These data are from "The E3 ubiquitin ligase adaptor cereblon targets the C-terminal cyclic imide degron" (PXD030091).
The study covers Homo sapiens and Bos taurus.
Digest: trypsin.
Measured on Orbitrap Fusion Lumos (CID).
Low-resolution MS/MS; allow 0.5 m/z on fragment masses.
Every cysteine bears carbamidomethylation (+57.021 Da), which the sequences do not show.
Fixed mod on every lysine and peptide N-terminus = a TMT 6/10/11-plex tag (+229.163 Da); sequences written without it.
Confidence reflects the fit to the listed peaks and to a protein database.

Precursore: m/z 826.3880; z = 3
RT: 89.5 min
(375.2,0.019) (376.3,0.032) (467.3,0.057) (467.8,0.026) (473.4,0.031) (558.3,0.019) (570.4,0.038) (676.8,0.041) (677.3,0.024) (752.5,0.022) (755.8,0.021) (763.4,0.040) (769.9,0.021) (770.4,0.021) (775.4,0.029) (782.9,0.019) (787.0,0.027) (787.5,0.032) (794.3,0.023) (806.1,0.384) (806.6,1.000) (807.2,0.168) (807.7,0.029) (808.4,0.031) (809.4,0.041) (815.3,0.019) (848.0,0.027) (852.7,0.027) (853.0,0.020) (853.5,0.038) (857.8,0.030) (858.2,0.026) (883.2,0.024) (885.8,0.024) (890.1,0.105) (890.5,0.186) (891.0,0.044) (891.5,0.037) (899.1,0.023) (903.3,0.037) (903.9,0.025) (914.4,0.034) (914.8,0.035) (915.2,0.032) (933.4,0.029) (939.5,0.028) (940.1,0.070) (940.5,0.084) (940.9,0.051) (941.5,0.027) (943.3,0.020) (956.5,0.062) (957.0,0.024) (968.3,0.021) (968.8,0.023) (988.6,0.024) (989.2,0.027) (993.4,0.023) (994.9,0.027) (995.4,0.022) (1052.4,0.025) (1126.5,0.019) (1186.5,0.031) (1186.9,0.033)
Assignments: y3 +SIR 375.2, y8 939.5, b3 +RGD 558.3, b6 +YPD 933.4, b9 2+ +YQQ 676.8, b10 2+ +W 769.9
Matches:
- RGDYPDYQQWMGFNDSIR - 0.90
Elemental formula: C107[13C]4H158N29[15N]O33S
Error: -0.4 ppm
Cleavages seen: 5 of 17
Observed mass: 2476.142 Da
Residues the ladder does not order: R1-D3, Y4-D6, Y7-Q9, M11-D15, S16-R18